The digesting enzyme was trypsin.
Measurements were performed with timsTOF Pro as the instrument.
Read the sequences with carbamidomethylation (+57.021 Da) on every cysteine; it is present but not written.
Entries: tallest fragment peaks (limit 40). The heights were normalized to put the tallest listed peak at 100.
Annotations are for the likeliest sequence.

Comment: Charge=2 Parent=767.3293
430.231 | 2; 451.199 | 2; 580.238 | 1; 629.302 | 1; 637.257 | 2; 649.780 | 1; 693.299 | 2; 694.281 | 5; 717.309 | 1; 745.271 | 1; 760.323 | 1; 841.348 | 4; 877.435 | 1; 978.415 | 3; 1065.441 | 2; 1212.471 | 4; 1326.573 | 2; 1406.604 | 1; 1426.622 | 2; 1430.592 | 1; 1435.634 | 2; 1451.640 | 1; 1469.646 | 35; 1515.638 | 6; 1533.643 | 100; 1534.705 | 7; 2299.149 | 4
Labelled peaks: 451.199 -> y4 | 580.238 -> y5 +E | 637.257 -> y6 +G | 694.281 -> y7 +G | 841.348 -> y8 +F | 978.415 -> y9 +H | 1065.441 -> y10 +S | 1212.471 -> y11 +M[Oxidation] | 693.299 -> b6 | 629.302 -> b6-CH4SO | 1533.643 -> parent
Proposed sequence: [Gln->pyro-Glu]-QPIM[Oxidation]SHFGGEGCSK (prob. 90%)
Mods: cyclisation to pyroglutamate on the N-terminus and oxidation on M4
Calculated mass: 1532.6388 Da
Bonds covered: 8 of 13
Source protein: trypsin (CFI, A0A673W3Y2)
Measured neutral mass: 1532.644 Da